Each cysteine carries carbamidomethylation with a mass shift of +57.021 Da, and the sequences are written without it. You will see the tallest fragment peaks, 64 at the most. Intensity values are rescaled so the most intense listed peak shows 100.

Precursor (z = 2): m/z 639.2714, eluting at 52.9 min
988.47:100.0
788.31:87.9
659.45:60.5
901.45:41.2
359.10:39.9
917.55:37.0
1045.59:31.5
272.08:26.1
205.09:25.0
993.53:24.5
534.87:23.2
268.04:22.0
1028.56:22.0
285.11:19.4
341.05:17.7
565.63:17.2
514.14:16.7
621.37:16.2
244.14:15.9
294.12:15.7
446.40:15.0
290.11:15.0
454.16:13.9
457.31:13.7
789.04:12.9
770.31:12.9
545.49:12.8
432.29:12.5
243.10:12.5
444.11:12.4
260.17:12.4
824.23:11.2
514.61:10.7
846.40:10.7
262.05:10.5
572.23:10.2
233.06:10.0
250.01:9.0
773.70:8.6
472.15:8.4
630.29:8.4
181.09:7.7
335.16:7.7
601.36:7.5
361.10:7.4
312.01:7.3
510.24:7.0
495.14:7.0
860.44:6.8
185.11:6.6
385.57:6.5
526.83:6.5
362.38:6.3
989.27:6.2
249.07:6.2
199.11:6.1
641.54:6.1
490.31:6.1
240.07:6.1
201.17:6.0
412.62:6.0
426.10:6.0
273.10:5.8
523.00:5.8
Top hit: ECSLESDYFK (prob. 0.99)
Mods: only the fixed ones; Bond coverage: 7 of 9; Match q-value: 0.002; Precursor neutral mass: 1276.528 Da; Residues the ladder does not order: E1-C2, F9-K10
Fragment annotation: 988.47 y8; 788.31 y6; 659.45 y5; 901.45 y7; 359.10 b3-H2O; 272.08 b2-H2O; 294.12 y2; 290.11 b2; 457.31 y3; 770.31 y6-H2O; 262.05 a2; 572.23 y4; 472.15 b4-H2O; 630.29 precursor-H2O++; 601.36 b5-H2O; 490.31 b4

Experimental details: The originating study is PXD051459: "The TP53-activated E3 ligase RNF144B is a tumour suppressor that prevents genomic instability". The sample was obtained from Mus musculus. Digest: trypsin. Precursors were fragmented using HCD; instrument: Orbitrap Eclipse. MS2 resolution: low (0.5 m/z tolerance).